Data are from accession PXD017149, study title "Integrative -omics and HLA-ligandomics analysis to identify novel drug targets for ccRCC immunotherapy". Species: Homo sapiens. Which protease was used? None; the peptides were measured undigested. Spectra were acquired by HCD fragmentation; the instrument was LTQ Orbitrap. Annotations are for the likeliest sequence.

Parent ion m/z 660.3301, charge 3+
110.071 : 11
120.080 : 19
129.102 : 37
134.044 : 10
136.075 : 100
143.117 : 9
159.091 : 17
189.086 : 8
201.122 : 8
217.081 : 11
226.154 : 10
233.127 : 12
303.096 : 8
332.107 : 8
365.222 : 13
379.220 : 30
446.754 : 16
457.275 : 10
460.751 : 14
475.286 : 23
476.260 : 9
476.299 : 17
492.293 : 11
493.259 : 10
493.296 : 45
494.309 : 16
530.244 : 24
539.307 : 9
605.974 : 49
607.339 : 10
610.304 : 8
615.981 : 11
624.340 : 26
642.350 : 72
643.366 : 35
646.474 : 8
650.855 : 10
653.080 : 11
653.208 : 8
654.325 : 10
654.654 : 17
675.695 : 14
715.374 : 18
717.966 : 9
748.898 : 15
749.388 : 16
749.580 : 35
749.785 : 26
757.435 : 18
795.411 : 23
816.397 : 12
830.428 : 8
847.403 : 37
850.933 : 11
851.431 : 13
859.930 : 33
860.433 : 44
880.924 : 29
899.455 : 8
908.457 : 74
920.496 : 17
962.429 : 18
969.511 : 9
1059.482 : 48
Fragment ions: {"134.044": "y1", "847.403": "y7", "962.429": "y8", "1059.482": "y9", "530.244": "y9^2", "795.411": "y13^2", "859.930": "y14^2", "908.457": "y15^2", "605.974": "y15^3", "920.496": "b7", "460.751": "b7^2", "830.428": "b14^2", "850.933": "y14-18^2", "899.455": "y15-18^2", "233.127": "a2", "654.325": "prec-18^3", "654.654": "prec-17^3", "757.435": "internal PEKRFV", "120.080": "imm. F", "136.075": "imm. Y", "159.091": "imm. W", "851.431": "y14-18^2 13C", "860.433": "y14^2 13C"}
Peptide: YPEKRFVPDGNRISWD [0.99]
PTMs: none | Cleavages seen: 8 of 15 | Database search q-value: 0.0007 | Protein: Vascular endothelial growth factor receptor 2 (KDR, P35968) | Location: 165-180 | Order taken from the database: K4-V7, G10-S14